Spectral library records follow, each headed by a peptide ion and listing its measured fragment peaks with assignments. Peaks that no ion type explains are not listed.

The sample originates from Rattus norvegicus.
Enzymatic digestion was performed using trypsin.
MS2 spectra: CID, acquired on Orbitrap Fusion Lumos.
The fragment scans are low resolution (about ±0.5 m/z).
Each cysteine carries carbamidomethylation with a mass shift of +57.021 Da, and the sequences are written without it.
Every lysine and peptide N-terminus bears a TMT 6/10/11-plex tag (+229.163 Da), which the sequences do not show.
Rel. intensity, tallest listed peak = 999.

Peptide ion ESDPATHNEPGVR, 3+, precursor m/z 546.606
404.9 62 y7(2+)
428.2 85 y4
446.3 24 b2
455.3 92 y8(2+)
530.4 123 y10-18(2+)
539.4 999 y10(2+)
561.2 682 b3
562.1 94 b3 M+1
605.9 107 b9(2+)
671.3 63 y6
672.3 15 y6 M+1
729.4 25 b5
808.5 23 y7
830.5 31 b6
Conf.: firm, 99%

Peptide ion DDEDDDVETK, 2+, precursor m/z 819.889
345.2 149 b1
376.3 144 y1
460.2 511 b2
477.3 370 y2
561.3 35 a3
588.3 45 y3-18
589.3 129 b3
606.4 183 y3
607.3 59 y3 M+1
686.3 23 b4-18
704.3 790 b4
705.4 999 y4
706.3 45 y4 M+1
810.9 400 prec-18(2+)
916.3 30 b6-18
934.4 990 b6
935.5 627 y6
936.5 40 y6 M+1
1032.6 32 y7-18
1033.5 180 b7
1050.6 135 y7
1161.5 127 y8-18
1162.5 389 b8
1163.4 30 b8 M+1
1179.6 391 y8
1180.5 41 y8 M+1
1245.5 36 b9-18
1263.5 86 b9
1276.7 33 y9-18
1294.7 185 y9
1295.8 26 y9 M+1
Conf.: firm, 99%

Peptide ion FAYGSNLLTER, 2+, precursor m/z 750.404
377.2 462 b1
448.2 422 b2
583.4 421 a3
611.3 232 b3
668.2 272 b4
741.7 856 prec-18(2+)
832.4 203 y7
889.5 669 y8
1052.5 543 y9
1095.6 769 b8
1123.6 999 y10
1307.7 190 b10-18
1325.6 499 b10
Conf.: firm, 99%